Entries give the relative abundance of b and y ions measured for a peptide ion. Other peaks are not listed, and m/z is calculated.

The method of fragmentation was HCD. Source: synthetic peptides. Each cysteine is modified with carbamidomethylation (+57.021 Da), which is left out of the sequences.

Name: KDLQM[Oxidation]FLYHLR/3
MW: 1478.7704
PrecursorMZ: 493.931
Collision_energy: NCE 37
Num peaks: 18
175.1190 35 y1+
213.1346 15 y3++
243.1396 4 b4++
244.1292 5 b2+
288.2030 26 y2+
294.6663 7 y4++
316.6573 7 b5++
351.2083 3 y5++
357.2133 5 b3+
424.7425 2 y6++
425.2619 50 y3+
485.2718 16 b4+
588.3253 100 y4+
632.3073 12 b5+
701.4093 34 y5+
779.3756 6 b6+
848.4777 23 y6+
995.5131 3 y7+

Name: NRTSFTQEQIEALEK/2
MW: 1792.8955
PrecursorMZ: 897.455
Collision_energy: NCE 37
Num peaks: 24
147.1128 48 y1+
271.1513 20 b2+
276.1554 43 y2+
372.1990 3 b3+
389.2395 28 y3+
459.2310 4 b4+
460.2766 36 y4+
482.7278 39 b8++
546.7571 38 b9++
589.3192 18 y5+
603.2991 14 b10++
606.2994 33 b5+
667.8204 5 b11++
707.3471 30 b6+
830.4618 5 y7+
835.4057 47 b7+
964.4483 55 b8+
1092.5068 100 b9+
1188.6107 7 y10+
1205.5909 19 b10+
1334.6335 51 b11+
1405.6707 28 b12+
1518.7546 12 b13+
1647.7972 14 b14+

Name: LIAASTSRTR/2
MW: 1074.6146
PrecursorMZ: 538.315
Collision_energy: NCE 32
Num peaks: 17
175.1190 42 y1+
227.1754 93 b2+
276.1666 11 y2+
298.2125 49 b3+
354.1934 4 y6++
369.2496 9 b4+
389.7119 16 y7++
425.2305 84 y8++
432.2677 3 y3+
481.7725 60 y9++
519.2997 7 y4+
620.3475 10 y5+
707.3795 36 y6+
778.4166 33 y7+
800.4625 8 b8+
849.4537 100 y8+
901.5101 13 b9+

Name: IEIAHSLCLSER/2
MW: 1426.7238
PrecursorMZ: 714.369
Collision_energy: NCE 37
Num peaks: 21
175.1190 40 y1+
243.1339 99 b2+
304.1616 4 y2+
356.2180 15 b3+
391.1936 8 y3+
427.2551 2 b4+
501.2453 30 y8++
504.2776 10 y4+
536.7639 9 y9++
564.3140 5 b5+
593.3058 2 y10++
651.3461 4 b6+
657.8271 3 y11++
664.3083 20 y5+
777.3923 38 y6+
864.4244 100 y7+
924.4608 3 b8+
1001.4833 49 y8+
1072.5204 39 y9+
1185.6045 16 y10+
1314.6471 5 y11+

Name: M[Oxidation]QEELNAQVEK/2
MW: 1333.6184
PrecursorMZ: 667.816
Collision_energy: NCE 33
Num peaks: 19
147.1128 45 y1+
276.1013 100 b2+
276.1554 57 y2+
375.2238 58 y3+
401.2269 1 y7++
405.1439 57 b3+
503.2824 35 y4+
534.1865 29 b4+
574.3195 50 y5+
594.2988 2 y10++
647.2705 10 b5+
688.3624 77 y6+
761.3134 7 b6+
801.4465 60 y7+
832.3505 7 b7+
930.4891 68 y8+
960.4091 4 b8+
1059.5317 79 y9+
1187.5902 8 y10+